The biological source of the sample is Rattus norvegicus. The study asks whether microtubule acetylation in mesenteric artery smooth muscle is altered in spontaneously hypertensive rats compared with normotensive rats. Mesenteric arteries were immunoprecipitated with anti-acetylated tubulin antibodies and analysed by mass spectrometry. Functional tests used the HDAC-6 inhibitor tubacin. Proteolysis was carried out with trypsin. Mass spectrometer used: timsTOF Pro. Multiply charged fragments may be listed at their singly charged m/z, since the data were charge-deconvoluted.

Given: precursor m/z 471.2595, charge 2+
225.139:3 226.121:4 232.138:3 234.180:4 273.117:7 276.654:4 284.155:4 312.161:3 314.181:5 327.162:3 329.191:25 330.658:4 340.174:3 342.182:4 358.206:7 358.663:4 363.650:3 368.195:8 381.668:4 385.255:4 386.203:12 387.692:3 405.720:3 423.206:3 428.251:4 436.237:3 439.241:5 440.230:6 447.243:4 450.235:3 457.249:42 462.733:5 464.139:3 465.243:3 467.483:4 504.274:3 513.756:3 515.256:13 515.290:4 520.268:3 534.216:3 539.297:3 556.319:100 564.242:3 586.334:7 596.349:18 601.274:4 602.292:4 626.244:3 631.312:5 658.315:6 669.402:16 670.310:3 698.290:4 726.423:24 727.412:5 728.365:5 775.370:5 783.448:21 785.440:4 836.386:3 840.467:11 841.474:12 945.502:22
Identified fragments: {"y5+": 556.319, "y4+": 457.249, "y3+": 329.191, "y7+": 726.423, "y8+": 783.448, "y6+": 669.402, "b5+": 386.203, "y9+": 840.467, "b5-H2O+": 368.195, "b4+": 273.117, "a5+": 358.206, "y4-NH3+": 440.230, "y4-H2O+": 439.241, "y2+": 232.138, "y3-NH3+": 312.161, "y5-NH3+": 539.297}
Best hit: TGGGLVQPGR
Confidence in the match: 0.99
Calculated mass: 940.5090 Da; Precursor error: -4.9 ppm; Intensity explained: 56%; Bonds covered: 8 of 9; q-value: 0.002; Observed mass: 940.504 Da; Cleavage: one end was not made by the enzyme